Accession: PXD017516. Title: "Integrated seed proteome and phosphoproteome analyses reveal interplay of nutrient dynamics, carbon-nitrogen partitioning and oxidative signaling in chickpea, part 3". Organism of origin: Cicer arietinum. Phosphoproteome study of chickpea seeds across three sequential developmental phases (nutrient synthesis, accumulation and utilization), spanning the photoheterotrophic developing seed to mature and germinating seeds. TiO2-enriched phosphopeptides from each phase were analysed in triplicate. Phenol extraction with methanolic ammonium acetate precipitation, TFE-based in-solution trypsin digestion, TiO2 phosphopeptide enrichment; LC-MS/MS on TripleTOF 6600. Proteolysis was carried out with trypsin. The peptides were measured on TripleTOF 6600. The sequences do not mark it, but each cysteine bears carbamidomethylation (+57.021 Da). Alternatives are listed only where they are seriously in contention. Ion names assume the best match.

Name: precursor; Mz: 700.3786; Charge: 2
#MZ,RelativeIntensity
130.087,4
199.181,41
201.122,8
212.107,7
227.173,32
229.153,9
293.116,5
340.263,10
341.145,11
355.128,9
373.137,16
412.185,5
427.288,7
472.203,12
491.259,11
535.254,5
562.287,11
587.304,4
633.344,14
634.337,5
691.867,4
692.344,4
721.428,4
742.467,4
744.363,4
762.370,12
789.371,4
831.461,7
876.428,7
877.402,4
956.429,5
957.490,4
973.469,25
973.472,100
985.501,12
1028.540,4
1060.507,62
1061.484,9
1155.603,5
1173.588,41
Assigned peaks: 1060.507: y11; 1173.588: y12; 199.181: a2; 227.173: b2; 973.469: y10; 762.370: y8; 341.145: internal PNE; 491.259: y5; 562.287: y6; 340.263: b3; 201.122: internal LS; 876.428: y9; 427.288: b4; 412.185: internal PNEA; 956.429: y10-NH3; 587.304: y12++; 691.867: prec-NH3++; 744.363: y8-H2O
Peptide: LLLSPNEAASAGTR (99%)
Modified residues: none
Formula: C59H102N18O21
Explained intensity: 55%
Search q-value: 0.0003
Protein: CCR4-NOT transcription complex subunit 1 isoform X1 (LOC101499438, A0A3Q7XG94)
Position in protein: 2221-2234
Order not shown by the fragments: E7-A8, S10-R14